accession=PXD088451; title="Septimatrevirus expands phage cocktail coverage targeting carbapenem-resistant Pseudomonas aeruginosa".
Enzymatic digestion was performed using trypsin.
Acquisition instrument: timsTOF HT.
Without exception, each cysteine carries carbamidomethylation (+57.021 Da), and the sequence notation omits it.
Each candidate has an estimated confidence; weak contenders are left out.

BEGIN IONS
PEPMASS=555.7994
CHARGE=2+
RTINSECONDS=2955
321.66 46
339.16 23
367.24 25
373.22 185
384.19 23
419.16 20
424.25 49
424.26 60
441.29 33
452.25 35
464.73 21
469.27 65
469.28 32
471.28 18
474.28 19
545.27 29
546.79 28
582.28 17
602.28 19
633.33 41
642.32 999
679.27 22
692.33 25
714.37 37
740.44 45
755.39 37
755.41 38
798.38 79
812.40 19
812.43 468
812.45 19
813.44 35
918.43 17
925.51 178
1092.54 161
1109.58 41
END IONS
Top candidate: GQLGLPGDPTR - 0.99
Modifications: none
Chemical formula: C47H79N15O16
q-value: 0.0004
Protein: Virion protein (A0A6M4B745)
Position in protein: 32-42
Cleavage: one end was not made by the enzyme
Peak labels: 321.66 [y6 2+], 339.16 [b4-NH3], 373.22 [y3], 452.25 [b5-NH3], 469.28 [b5], 545.27 [y5], 546.79 [p-H2O 2+], 642.32 [y6], 755.41 [y7], 812.43 [y8], 925.51 [y9]